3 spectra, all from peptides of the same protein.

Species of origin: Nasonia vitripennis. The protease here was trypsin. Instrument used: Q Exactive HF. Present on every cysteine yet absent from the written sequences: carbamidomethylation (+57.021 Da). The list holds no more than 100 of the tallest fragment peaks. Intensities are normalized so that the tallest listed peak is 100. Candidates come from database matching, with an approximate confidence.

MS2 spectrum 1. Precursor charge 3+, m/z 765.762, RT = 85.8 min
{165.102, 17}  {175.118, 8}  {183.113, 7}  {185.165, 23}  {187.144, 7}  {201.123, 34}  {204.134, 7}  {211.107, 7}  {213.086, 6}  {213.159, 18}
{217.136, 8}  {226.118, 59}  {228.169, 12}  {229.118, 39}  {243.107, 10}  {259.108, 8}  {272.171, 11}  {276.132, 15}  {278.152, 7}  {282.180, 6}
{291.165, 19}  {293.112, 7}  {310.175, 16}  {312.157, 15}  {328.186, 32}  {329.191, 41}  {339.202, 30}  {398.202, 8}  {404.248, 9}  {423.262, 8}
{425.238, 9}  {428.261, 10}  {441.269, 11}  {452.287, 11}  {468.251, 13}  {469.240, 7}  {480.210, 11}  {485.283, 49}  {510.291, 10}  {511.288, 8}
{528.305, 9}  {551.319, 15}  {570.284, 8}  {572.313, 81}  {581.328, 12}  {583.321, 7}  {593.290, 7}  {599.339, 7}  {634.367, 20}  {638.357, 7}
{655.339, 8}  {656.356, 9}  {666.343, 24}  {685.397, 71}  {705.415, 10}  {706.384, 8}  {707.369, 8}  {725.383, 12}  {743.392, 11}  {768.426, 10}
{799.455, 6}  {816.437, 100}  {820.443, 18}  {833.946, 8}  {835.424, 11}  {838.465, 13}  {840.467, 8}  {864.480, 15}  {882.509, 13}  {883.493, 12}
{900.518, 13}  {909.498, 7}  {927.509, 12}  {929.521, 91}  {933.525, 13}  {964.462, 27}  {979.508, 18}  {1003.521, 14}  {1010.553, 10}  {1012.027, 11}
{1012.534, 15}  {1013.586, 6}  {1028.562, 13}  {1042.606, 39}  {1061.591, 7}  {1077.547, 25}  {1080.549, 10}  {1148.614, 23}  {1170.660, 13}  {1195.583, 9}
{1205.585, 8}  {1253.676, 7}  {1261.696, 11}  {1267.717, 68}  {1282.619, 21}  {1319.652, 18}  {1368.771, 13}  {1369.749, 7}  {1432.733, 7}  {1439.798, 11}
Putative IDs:
  EVVLSAGSIATPQILMLSGVGPR | confident
Fragment assignments:
mz,ion
175.118,y1
272.171,y2
329.191,y3
165.102,y3^2
428.261,y4
485.283,y5
572.313,y6
685.397,y7
816.437,y8
929.521,y9
1042.606,y10
1170.660,y11
1267.717,y12
634.367,y12^2
1368.771,y13
1439.798,y14
229.118,b2
328.186,b3
441.269,b4
528.305,b5
599.339,b6
656.356,b7
743.392,b8
927.509,b10
1028.562,b11
1253.676,b13
468.251,y5-NH3
768.426,y15-NH3^2
840.467,y17-NH3^2
211.107,b2-H2O
310.175,b3-H2O
423.262,b4-H2O
510.291,b5-H2O
581.328,b6-H2O
638.357,b7-H2O
725.383,b8-H2O
838.465,b9-H2O
909.498,b10-H2O
1010.553,b11-H2O
201.123,a2
185.165,int. VL-CO
213.159,int. VL
226.118,int. PQ
339.202,int. PQI
398.202,int. ATPQ
452.287,int. PQIL
Apparently also in the isolation window: VKPDVIFTISDTDVVDFISGK/3 at m/z 765.74, with y2 204.134, b2 228.169, y3 291.165, y4 404.248, y5 551.319, y6 666.343, y8 864.480, b8 900.518, y9 979.508, y10 1080.549, y11 1195.583, y12 1282.619

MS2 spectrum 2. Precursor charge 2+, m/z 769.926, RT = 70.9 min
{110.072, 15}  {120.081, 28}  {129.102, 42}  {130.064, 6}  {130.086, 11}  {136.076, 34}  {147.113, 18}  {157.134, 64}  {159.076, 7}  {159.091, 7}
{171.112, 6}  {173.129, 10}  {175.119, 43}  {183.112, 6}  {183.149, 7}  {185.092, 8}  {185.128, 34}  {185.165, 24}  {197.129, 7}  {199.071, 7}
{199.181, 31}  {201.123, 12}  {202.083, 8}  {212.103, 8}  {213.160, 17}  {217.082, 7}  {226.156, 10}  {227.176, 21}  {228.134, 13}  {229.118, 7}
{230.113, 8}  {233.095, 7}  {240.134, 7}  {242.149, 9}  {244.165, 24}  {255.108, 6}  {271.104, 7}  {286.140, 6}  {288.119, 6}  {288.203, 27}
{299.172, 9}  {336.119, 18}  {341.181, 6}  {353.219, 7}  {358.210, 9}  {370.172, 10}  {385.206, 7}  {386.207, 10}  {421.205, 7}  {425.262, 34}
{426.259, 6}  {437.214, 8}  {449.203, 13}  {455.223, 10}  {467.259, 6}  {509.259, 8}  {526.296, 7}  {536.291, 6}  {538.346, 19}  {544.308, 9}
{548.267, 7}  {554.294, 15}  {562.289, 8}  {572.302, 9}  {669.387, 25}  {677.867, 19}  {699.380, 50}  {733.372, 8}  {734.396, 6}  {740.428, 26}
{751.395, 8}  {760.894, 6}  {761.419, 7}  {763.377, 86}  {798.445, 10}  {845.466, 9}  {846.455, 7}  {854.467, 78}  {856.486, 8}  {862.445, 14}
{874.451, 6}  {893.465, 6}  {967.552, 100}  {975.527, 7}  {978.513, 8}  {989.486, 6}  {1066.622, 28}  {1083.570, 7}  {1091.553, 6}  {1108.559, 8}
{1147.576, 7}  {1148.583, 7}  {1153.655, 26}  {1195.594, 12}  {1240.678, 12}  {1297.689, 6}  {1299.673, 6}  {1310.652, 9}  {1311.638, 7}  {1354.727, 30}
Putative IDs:
  ALGGSSVINAMIHIR | confident
Fragment assignments:
mz,ion
175.119,y1
288.203,y2
425.262,y3
538.346,y4
669.387,y5
740.428,y6
854.467,y7
967.552,y8
1066.622,y9
1153.655,y10
1240.678,y11
1354.727,y13
677.867,y13^2
185.128,b2
242.149,b3
299.172,b4
386.207,b5
572.302,b7
455.223,b6-H2O
554.294,b7-H2O
157.134,a2
358.210,a5
544.308,a7
761.419,parent-NH3^2
171.112,int. LG
185.165,int. VI-CO
202.083,int. GGS
213.160,int. VI
228.134,int. IN
110.072,immonium H

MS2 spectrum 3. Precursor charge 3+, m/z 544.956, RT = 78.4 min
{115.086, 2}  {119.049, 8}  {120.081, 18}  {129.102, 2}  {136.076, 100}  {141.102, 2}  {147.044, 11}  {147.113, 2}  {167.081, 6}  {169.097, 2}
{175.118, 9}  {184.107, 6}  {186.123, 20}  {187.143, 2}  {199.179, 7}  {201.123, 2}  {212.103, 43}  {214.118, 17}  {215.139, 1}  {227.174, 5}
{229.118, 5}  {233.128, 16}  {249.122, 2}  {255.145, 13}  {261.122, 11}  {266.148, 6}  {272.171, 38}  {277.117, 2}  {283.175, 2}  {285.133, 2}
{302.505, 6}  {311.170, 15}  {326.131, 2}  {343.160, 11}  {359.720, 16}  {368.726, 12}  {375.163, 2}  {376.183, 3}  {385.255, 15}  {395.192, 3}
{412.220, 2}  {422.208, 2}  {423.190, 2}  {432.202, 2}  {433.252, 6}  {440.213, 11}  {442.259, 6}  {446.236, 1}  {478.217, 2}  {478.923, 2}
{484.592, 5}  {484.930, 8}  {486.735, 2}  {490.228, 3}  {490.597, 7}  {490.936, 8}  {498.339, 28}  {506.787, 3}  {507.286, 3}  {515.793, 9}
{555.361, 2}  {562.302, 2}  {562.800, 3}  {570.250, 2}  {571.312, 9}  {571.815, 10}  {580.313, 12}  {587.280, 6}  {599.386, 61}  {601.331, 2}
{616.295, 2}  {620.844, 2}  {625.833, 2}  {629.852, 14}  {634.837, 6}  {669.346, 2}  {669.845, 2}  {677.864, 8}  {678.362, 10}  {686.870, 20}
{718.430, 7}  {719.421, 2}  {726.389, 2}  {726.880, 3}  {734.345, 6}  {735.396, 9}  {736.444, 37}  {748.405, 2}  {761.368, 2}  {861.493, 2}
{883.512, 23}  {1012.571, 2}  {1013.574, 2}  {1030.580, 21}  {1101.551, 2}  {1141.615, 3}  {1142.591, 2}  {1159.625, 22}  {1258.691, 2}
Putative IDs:
  YPNVEFFHTLIPR | confident
Fragment assignments:
mz,ion
175.118,y1
272.171,y2
385.255,y3
498.339,y4
599.386,y5
736.444,y6
368.726,y6^2
883.512,y7
442.259,y7^2
1030.580,y8
515.793,y8^2
1159.625,y9
580.313,y9^2
1258.691,y10
629.852,y10^2
686.870,y11^2
735.396,y12^2
490.597,y12^3
261.122,b2
375.163,b3
255.145,y2-NH3
718.430,y6-H2O
719.421,y6-NH3
359.720,y6-H2O^2
433.252,y7-H2O^2
1012.571,y8-H2O
506.787,y8-H2O^2
1141.615,y9-H2O
1142.591,y9-NH3
571.312,y9-H2O^2
620.844,y10-H2O^2
677.864,y11-H2O^2
678.362,y11-NH3^2
726.389,y12-H2O^2
726.880,y12-NH3^2
616.295,b10-NH3^2
233.128,a2
184.107,int. PN-CO
186.123,int. NV-CO
187.143,int. TL-CO
199.179,int. LI-CO
201.123,int. VE-CO
212.103,int. PN
214.118,int. NV
215.139,int. TL
227.174,int. LI
229.118,int. VE
249.122,int. EF-CO
277.117,int. EF
285.133,int. FH
311.170,int. PNV
343.160,int. NVE
376.183,int. VEF
432.202,int. FFH
440.213,int. PNVE
490.228,int. NVEF
587.280,int. PNVEF
734.345,int. PNVEFF
120.081,immonium F
136.076,immonium Y
490.936,y12^3 13C
507.286,y8-H2O^2 13C
571.815,y9-H2O^2 13C
1013.574,y8-H2O 13C

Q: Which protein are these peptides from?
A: Glucose-methanol-choline oxidoreductase N-terminal domain-containing protein (A0A7M7IUA2).

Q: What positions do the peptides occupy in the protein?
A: ALGGSSVINAMIHIR (214-228), EVVLSAGSIATPQILMLSGVGPR (385-407), YPNVEFFHTLIPR (489-501).

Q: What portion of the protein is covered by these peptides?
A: 51 of 701 residues covered (7%).